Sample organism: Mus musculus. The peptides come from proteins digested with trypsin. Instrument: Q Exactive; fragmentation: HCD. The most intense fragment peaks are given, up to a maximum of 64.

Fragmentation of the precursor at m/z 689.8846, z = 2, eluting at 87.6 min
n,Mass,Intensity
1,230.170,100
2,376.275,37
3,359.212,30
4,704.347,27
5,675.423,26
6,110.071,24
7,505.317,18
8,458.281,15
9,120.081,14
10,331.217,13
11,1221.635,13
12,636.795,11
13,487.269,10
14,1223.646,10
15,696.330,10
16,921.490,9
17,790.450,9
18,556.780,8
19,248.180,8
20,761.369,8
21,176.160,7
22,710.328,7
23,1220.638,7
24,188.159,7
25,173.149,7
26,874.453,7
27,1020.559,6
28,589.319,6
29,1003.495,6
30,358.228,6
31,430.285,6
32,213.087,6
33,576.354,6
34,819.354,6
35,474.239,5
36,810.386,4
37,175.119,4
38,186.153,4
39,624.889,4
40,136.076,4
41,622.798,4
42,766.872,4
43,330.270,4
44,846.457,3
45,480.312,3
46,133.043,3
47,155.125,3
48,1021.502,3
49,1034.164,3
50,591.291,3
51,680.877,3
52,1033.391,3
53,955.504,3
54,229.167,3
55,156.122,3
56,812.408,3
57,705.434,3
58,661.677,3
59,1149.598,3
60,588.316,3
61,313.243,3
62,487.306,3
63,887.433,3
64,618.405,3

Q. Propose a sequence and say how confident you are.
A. (+229.16)-EVMDGLEK(+229.16)
Assignment confidence: 99%

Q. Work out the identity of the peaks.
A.
- cleaved tag, 230.170
- y1, 376.275
- b1, 359.212
- b4, 704.347
- y4, 675.423
- y2, 505.317
- b2, 458.281
- a1, 331.217
- y6, 921.490
- y5, 790.450
- b5, 761.369
- b6, 874.453
- y7, 1020.559
- b3, 589.319
- b7, 1003.495
- a2, 430.285
- a6, 846.457
- prec-H2O^2, 680.877
- y2-H2O, 487.306
- y3, 618.405